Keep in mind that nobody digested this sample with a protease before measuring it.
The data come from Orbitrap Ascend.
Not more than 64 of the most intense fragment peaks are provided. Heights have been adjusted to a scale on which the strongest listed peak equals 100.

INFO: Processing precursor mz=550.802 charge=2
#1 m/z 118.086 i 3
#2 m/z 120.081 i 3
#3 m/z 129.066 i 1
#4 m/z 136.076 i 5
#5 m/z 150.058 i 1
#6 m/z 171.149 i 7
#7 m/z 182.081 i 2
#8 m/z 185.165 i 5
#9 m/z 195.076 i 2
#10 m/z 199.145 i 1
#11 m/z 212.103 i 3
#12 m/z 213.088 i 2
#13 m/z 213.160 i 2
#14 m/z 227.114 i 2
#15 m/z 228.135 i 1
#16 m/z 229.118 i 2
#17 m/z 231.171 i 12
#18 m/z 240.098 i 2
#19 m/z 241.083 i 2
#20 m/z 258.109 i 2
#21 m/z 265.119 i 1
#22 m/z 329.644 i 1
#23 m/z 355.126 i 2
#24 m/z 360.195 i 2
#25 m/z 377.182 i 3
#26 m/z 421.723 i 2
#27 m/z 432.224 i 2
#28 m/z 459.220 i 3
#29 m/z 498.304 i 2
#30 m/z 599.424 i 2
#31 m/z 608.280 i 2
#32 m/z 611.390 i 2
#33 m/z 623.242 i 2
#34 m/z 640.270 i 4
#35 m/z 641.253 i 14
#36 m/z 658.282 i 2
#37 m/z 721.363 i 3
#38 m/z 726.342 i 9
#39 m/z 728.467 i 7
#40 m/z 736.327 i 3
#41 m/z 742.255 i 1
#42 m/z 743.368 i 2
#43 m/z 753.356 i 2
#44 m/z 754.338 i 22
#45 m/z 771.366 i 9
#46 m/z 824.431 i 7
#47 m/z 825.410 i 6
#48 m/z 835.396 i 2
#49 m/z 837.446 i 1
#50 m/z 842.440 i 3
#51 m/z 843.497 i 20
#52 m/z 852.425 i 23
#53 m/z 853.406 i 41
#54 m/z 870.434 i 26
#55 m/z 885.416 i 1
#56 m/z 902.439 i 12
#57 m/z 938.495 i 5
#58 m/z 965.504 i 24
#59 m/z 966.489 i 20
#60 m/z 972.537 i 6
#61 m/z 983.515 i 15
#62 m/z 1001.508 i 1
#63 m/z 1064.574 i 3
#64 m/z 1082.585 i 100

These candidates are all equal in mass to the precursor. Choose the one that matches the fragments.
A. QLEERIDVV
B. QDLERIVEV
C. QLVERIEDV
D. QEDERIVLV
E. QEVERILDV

Option D: QEDERIVLV. Per candidate, the matched b and y ions number 3 for A, 3 for B, 3 for C, 12 for D and 5 for E.

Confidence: very strong, 99%
Peak annotations:
- y1, 118.086
- y2-H2O, 213.160
- y2, 231.171
- b2-H2O, 240.098
- b2-NH3, 241.083
- b2, 258.109
- b5++, 329.644
- b3-H2O, 355.126
- b6-H2O++, 377.182
- internal ERIV, 498.304
- y5, 599.424
- b5-H2O, 640.270
- b5-NH3, 641.253
- b5, 658.282
- y6, 728.467
- a6, 743.368
- b6-H2O, 753.356
- b6-NH3, 754.338
- b6, 771.366
- a7, 842.440
- y7, 843.497
- b7-H2O, 852.425
- b7-NH3, 853.406
- b7, 870.434
- b8-H2O, 965.504
- b8-NH3, 966.489
- y8, 972.537
- b8, 983.515